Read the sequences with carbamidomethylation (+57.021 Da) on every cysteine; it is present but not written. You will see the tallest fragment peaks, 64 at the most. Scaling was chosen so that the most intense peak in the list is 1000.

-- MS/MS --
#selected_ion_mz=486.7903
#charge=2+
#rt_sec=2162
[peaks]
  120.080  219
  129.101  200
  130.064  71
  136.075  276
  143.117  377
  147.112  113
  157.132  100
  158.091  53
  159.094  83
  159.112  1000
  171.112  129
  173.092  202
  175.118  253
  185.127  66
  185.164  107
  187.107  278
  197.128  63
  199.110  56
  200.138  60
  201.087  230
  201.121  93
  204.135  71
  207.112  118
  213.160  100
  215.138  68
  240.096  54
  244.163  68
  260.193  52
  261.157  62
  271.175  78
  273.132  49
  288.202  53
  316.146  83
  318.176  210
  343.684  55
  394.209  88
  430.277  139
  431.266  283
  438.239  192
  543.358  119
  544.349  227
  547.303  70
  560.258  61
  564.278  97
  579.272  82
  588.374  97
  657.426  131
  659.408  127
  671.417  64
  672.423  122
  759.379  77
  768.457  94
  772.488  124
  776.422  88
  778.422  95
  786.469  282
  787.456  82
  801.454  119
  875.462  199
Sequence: SVELLINGK (secure, 99%)
Modified residues: none
Elemental formula: C43H77N11O14
Calculated mass: 971.5651 Da
Mass error: +0.9 ppm
Explained intensity: 36%
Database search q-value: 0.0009
Order taken from the database: S1-V2
Peak identities: 147.112: y1, 204.135: y2, 318.176: y3, 431.266: y4, 544.349: y5, 657.426: y6, 786.469: y7, 187.107: b2, 316.146: b3, 129.101: y1-H2O, 768.457: y7-H2O, 159.112: a2

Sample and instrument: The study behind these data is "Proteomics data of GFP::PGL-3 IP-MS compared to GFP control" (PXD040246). Organism of origin: Caenorhabditis elegans. The sample: material: embryos; treatment: heat stress (26 °C); extract: GFP-Trap immunoprecipitation. Peptides were generated by digestion with trypsin. Note that the data were acquired on Orbitrap Exploris 480 with HCD fragmentation.